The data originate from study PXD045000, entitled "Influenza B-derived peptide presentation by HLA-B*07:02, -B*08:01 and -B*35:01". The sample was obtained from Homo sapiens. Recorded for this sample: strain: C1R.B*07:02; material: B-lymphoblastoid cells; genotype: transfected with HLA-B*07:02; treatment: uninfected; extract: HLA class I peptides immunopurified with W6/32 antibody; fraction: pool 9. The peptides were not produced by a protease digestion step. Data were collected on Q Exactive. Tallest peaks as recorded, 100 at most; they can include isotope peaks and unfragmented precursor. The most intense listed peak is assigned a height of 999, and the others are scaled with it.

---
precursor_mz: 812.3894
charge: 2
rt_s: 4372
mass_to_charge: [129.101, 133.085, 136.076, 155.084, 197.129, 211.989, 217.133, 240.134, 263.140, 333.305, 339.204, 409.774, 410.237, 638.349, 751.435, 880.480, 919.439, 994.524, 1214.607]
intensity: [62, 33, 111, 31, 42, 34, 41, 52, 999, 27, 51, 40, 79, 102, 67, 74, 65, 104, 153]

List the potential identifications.
APAAVVELENYGM[Oxidation]PF
Certainty: 99%
Other possibilities: none

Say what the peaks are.
imm. Y: 136.08
b3: 240.13
y2: 263.14
internal PAAV: 339.20
b5: 410.24
b7: 638.35
b8: 751.44
b9: 880.48
b10: 994.52
b12: 1214.61

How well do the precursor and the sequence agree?
That is an error of -0.5 ppm, since the calculated m/z is 812.3898.

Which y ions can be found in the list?
y2.